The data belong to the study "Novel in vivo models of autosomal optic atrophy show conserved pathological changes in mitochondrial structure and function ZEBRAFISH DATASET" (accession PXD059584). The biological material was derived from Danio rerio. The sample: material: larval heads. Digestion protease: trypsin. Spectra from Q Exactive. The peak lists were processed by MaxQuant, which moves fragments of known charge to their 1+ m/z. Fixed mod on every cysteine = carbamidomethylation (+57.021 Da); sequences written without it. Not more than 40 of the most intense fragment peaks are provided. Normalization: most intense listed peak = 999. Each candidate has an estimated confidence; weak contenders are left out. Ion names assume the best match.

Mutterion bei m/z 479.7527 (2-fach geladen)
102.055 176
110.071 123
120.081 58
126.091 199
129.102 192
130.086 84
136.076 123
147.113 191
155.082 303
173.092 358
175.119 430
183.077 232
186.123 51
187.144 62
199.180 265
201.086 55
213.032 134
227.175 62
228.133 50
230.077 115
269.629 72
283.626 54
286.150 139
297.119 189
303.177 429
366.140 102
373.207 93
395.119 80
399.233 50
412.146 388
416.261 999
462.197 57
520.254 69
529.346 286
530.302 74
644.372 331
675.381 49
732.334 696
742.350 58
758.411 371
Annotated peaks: 416.261 -> y3; 175.119 -> y1; 303.177 -> y2; 412.146 -> b4-H2O; 758.411 -> y6; 173.092 -> a2; 644.372 -> y5; 529.346 -> y4; 199.180 -> internal-IL-CO; 183.077 -> b2-H2O; 297.119 -> b3-H2O; 102.055 -> a1; 286.150 -> y2-NH3; 230.077 -> internal-ND; 227.175 -> internal-IL; 201.086 -> b2; 399.233 -> y3-NH3
Hits:
1) EANDILQR: 99%
Formula: C39H67N13O15; Monoisotopic mass: 957.4880 Da; Mass error: +3.0 ppm; Explained intensity: 62%; Backbone bonds with an ion: 6 of 7; Residues the ladder does not order: E1-A2